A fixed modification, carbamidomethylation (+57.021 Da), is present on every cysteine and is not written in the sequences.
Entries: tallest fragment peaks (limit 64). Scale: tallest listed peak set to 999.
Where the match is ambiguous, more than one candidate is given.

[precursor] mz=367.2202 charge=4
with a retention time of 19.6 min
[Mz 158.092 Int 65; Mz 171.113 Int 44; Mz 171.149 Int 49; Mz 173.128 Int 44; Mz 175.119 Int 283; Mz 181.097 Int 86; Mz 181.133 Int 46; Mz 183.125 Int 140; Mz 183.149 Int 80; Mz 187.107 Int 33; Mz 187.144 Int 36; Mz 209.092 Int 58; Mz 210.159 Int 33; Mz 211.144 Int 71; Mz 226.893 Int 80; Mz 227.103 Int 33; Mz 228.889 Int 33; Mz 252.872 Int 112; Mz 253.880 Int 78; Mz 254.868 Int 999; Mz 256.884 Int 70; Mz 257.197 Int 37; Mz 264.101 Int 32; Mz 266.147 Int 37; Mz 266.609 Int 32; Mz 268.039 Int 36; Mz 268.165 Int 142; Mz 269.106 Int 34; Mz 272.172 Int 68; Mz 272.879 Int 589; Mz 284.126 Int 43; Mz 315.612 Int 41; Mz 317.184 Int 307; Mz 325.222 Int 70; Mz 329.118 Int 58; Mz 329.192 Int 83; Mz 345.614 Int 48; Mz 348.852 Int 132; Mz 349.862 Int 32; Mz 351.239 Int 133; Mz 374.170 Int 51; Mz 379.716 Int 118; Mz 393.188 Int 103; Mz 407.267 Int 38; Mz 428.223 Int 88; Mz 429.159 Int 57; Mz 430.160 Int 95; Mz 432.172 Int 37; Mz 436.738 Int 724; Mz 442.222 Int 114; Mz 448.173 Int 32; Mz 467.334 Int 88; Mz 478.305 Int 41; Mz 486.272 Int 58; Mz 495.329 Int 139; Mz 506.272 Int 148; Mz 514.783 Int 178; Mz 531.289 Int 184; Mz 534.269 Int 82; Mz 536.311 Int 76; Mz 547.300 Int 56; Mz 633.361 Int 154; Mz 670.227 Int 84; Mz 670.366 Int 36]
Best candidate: KVPLGVNARPSATR [high, 99%]
Chemical formula: C63H112N22O18
Theoretical neutral mass: 1464.8525 Da
Error: -0.5 ppm
Share of listed intensity explained: 36%
Protein: ALY protein (aly, Q1MSG9)
Residues: 47-60
Residues the ladder does not order: K1-P3, A8-R9, P10-T13
Peak labels: {"y1": 175.12, "y5": 531.29, "y5^2": 266.15, "y7^2": 379.72, "y8^2": 436.74, "y9^2": 486.27, "y10^2": 514.78, "b3": 325.22, "b5": 495.33, "y1-NH3": 158.09, "y3-H2O": 329.19, "y6-NH3": 670.37, "y8-NH3^2": 428.22, "y10-NH3^2": 506.27, "b2-H2O": 210.16, "b2-NH3": 211.14, "b5-NH3": 478.31, "a5": 467.33, "int PLG": 268.17}

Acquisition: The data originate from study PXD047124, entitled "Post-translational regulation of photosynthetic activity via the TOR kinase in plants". The origin of the sample is Nicotiana benthamiana. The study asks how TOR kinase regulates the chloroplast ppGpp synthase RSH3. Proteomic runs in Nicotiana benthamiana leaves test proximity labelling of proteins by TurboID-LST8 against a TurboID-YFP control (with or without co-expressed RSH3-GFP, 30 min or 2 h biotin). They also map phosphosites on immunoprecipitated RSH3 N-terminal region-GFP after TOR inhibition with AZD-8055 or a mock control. Protease used: trypsin. Fragment spectra were generated by HCD and measured on Q Exactive.